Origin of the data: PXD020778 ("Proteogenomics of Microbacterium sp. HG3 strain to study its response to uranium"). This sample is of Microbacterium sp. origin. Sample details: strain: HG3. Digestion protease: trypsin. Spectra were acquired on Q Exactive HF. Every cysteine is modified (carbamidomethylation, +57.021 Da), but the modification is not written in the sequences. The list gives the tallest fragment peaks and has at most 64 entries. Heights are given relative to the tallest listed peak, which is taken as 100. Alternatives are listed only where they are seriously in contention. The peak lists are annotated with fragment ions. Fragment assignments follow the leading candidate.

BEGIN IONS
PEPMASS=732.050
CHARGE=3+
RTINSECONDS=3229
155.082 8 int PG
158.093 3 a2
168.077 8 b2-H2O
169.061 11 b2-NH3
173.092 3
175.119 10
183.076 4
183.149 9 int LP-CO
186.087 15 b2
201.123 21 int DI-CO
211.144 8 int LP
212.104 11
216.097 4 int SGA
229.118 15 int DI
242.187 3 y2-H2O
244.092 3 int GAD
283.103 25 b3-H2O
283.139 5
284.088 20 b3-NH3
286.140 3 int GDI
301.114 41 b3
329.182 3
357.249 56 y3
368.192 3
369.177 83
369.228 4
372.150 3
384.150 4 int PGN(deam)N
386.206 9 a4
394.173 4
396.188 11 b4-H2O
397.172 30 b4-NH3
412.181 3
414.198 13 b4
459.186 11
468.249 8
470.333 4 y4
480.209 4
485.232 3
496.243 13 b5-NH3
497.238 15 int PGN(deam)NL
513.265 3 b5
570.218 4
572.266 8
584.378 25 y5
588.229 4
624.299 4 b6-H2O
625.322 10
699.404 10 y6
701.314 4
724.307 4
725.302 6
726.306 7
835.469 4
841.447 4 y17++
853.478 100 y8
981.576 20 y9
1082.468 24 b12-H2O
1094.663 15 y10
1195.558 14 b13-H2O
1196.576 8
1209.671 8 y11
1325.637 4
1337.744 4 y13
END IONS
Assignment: QGDIVESGAGADIKPGN(deam)NLPLK
Probability correct: 0.95
Bonds covered: 13 of 21; Source protein: 50S ribosomal protein L2 (rplB, A0ACD4B3S3); Precursor neutral mass: 2193.128 Da